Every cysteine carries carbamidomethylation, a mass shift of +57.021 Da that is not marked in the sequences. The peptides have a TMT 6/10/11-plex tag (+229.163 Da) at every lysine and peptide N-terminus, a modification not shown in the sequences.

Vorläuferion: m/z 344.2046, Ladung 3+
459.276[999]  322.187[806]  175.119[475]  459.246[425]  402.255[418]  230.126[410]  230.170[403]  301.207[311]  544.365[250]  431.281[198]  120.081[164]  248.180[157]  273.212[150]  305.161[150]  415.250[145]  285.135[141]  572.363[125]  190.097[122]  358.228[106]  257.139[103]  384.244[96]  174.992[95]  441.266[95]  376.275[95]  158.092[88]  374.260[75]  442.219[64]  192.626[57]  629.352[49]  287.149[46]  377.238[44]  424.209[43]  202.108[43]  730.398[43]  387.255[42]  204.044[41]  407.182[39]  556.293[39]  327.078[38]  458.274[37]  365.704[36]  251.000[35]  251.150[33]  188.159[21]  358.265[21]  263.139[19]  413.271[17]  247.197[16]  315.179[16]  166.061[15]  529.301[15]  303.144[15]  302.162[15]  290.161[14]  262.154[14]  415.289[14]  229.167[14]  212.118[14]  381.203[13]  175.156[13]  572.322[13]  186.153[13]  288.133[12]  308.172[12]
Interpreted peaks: 120.08 = immonium F, 158.09 = y1-NH3, 175.12 = y1, 230.13 = y3(2+), 230.17 = cleaved tag, 251.15 = int. LH, 257.14 = int. HF-CO, 273.21 = a1, 285.14 = int. HF, 301.21 = b1, 305.16 = y2-NH3, 308.17 = int. GLH, 315.18 = y5(2+), 322.19 = y2, 365.70 = y6(2+), 374.26 = a2, 384.24 = b2-H2O, 402.26 = b2, 431.28 = a3, 441.27 = b3-H2O, 442.22 = y3-NH3, 459.25 = y3, 459.28 = b3, 544.37 = a4, 572.36 = b4, 629.35 = y5, 730.40 = y6
Peptide: ATGLHFR
How sure: secure, 99%
Modified residues: only the fixed ones
Molecular formula: C44[13C]4H76N13[15N]O11
Precursor error: -0.3 ppm
Intensity explained: 80%
Cleavages seen: 6 of 6
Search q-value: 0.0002
Order taken from the database: none

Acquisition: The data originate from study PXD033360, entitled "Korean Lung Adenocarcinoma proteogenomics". The sample is from Homo sapiens. Sample conditions: material: lung tissue; clinical group: never-smoker lung adenocarcinoma without EGFR or ALK alteration; extract: tryptic peptides, high-pH reversed-phase fraction, global proteome; fraction: 4. Proteins were digested with trypsin. The instrument in this experiment was Q Exactive; ions were fragmented by HCD.